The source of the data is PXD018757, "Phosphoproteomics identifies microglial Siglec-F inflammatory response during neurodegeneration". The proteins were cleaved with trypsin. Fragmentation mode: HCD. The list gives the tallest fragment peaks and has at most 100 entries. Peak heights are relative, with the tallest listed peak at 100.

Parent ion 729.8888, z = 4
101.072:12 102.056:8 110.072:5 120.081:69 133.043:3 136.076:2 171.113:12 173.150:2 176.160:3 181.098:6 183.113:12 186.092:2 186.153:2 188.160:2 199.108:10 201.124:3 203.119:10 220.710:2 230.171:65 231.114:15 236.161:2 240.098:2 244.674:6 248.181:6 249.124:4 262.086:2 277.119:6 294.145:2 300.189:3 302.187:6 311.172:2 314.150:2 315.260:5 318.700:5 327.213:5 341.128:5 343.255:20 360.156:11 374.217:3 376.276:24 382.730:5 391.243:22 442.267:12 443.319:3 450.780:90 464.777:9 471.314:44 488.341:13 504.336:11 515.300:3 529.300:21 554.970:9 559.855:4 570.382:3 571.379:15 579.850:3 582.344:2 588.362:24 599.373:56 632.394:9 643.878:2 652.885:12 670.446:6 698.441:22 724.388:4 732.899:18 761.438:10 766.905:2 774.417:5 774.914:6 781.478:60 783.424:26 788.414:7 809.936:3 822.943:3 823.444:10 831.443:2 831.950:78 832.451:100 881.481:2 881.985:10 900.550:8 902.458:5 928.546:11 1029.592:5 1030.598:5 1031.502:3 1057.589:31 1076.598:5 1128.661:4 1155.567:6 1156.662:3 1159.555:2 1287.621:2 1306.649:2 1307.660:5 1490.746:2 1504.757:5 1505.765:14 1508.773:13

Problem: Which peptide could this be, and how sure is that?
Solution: (+229.16)-LQQVT(+79.97)FEVPTC(+57.02)EGK(+229.16)EQQK(+229.16)
Confidence: 99%
Other candidates: none found

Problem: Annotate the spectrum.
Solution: 101.072 imm Q, 102.056 imm E, 120.081 imm F, 133.043 imm C(cam), 171.113 int PT-CO, 181.098 int PT-H2O, 199.108 int PT, 230.171 intact tag, 249.124 int FE-CO, 262.086 int TC(+57.02), 277.119 int FE, 315.260 a1, 343.255 b1, 376.276 y1, 443.319 a2, 471.314 b2, 504.336 y2, 554.970 y10^3, 559.855 y5^2, 571.379 a3, 579.850 y6-NH3^2, 582.344 b3-NH3, 588.362 y6^2, 599.373 b3, 632.394 y3, 643.878 y7-H2O^2, 652.885 y7^2, 670.446 a4, 698.441 b4, 724.388 y8-NH3^2, 732.899 y8^2, 761.438 y4, 774.417 y9-H2O^2, 774.914 y9-NH3^2, 781.478 b5-H3PO4, 783.424 y9^2, 822.943 y10-H2O^2, 823.444 y10-NH3^2, 831.950 y10^2, 832.451 y10^2 iso1, 881.481 y11^2, 902.458 int PTC(+57.02)EGK(+229.16), 928.546 b6-H3PO4, 1057.589 b7-H3PO4, 1155.567 b7, 1156.662 b8-H3PO4